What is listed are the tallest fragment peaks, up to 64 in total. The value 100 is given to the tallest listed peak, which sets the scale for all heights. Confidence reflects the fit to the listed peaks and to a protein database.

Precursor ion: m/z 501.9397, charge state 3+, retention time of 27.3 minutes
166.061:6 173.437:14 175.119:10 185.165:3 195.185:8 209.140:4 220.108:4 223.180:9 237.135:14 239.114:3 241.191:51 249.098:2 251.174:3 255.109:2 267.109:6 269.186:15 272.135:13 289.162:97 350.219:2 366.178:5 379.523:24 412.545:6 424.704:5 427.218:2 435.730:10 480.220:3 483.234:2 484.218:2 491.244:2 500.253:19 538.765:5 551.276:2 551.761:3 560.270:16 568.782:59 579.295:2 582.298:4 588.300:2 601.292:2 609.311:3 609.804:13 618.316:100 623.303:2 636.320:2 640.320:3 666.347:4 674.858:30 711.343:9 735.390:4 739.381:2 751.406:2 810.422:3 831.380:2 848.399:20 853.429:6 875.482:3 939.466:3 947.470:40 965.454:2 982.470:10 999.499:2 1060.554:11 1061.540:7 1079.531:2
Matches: {"[+42.0106]-LIVHENVRPDNR": 0.85}
Modified residues: acetylation on the N-terminus
Chemical formula: C64H106N22O20
Calculated monoisotopic mass: 1502.7954 Da
Precursor mass error: +1.3 ppm
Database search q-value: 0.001
Source protein: Polyribonucleotide nucleotidyltransferase (pnp, Q18BI4)
Species: Clostridioides difficile
Order taken from the database: N6-D10
Peak annotations: 175.119 = y1, 289.162 = y2, 435.730 = y7^2+, 999.499 = y8, 500.253 = y8^2+, 568.782 = y9^2+, 379.523 = y9^3+, 618.316 = y10^2+, 412.545 = y10^3+, 674.858 = y11^2+, 269.186 = b2, 272.135 = y2-NH3, 483.234 = y4-H2O, 484.218 = y4-NH3, 640.320 = y5-NH3, 739.381 = y6-NH3, 853.429 = y7-NH3, 427.218 = y7-NH3^2+, 982.470 = y8-NH3, 491.244 = y8-H2O^2+, 560.270 = y9-NH3^2+, 609.311 = y10-H2O^2+, 609.804 = y10-NH3^2+, 666.347 = y11-NH3^2+, 251.174 = b2-H2O, 241.191 = a2, 209.140 = int VH-CO, 237.135 = int VH, 239.114 = int HE-CO, 249.098 = int HE-H2O, 267.109 = int HE, 350.219 = int IVH, 366.178 = int VHE, 480.220 = int VHEN

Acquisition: The sample comes from Clostridioides difficile 630. Peptides were produced with trypsin as the protease. MS instrument: Orbitrap Fusion | fragmentation: HCD.